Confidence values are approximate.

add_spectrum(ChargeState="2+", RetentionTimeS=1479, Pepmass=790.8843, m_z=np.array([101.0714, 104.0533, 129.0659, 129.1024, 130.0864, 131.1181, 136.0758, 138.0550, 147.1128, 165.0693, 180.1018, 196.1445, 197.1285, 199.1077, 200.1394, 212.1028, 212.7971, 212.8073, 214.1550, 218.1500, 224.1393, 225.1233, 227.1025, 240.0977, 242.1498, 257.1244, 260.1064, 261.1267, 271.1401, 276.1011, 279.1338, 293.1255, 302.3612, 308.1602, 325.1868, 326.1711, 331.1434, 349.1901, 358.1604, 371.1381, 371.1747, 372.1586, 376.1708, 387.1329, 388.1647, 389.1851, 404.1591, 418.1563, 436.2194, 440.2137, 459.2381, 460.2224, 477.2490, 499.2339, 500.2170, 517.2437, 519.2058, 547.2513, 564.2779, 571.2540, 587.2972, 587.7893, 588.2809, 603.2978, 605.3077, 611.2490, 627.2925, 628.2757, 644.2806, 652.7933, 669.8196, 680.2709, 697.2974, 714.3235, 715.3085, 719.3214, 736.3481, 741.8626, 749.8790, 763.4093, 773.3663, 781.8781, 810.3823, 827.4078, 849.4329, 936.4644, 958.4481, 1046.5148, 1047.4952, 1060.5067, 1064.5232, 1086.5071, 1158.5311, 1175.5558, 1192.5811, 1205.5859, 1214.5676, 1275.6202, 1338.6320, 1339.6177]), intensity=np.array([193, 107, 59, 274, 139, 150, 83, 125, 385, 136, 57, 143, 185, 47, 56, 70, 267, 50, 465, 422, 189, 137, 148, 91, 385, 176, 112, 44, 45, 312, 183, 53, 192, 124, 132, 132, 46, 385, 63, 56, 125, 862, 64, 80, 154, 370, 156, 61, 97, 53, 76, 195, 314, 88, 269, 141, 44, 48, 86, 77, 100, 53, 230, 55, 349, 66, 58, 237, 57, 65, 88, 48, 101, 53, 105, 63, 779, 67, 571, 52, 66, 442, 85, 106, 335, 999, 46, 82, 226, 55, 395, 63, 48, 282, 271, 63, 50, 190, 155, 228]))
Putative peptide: QLM[Oxidation]QQSIMQQMAK (secure, 99%)
Modified residues: oxidation on M3
Chemical formula: C64H113N19O21S3
Calculated monoisotopic mass: 1579.7521 Da
Explained intensity: 72%
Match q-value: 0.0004
Measured neutral mass: 1579.754 Da
Ions assigned: a1 101.0714 | Imm-M 104.0533 | y1-18 129.1024 | y1-17 130.0864 | y1 147.1128 | y2-18 200.1394 | a2 214.1550 | y2 218.1500 | b2-18 224.1393 | b2-17 225.1233 | b2 242.1498 | int. QQ 257.1244 | int. MQ 260.1064 | int. LM[Oxidation] 261.1267 | int. M[Oxidation]Q 276.1011 | b3-64 325.1868 | int. QMA 331.1434 | y3 349.1901 | b3-18 371.1747 | b3-17 372.1586 | int. MQQ 388.1647 | b3 389.1851 | int. M[Oxidation]QQ 404.1591 | y4-18 459.2381 | y4-17 460.2224 | y4 477.2490 | b4-18 499.2339 | b4-17 500.2170 | b4 517.2437 | int. MQQM 519.2058 | y10-18(2+) 587.7893 | y5-17 588.2809 | y5 605.3077 | b5-18 627.2925 | b5-17 628.2757 | b6-18 714.3235 | b6-17 715.3085 | y6-17 719.3214 | y6 736.3481 | prec-18(2+) 781.8781 | b7-18 827.4078 | y7 849.4329 | y8 936.4644 | b8-18 958.4481 | y9-18 1046.5148 | y9-17 1047.4952 | y9 1064.5232 | b9-18 1086.5071 | y10-17 1175.5558 | y10 1192.5811 | b10-18 1214.5676 | y11-64 1275.6202 | y11 1339.6177

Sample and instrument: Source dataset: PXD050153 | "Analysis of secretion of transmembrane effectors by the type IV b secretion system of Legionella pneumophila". The specimen is from Legionella pneumophila. The proteins underwent trypsin digestion. The measurements used Q Exactive as the mass spectrometer and HCD for fragmentation.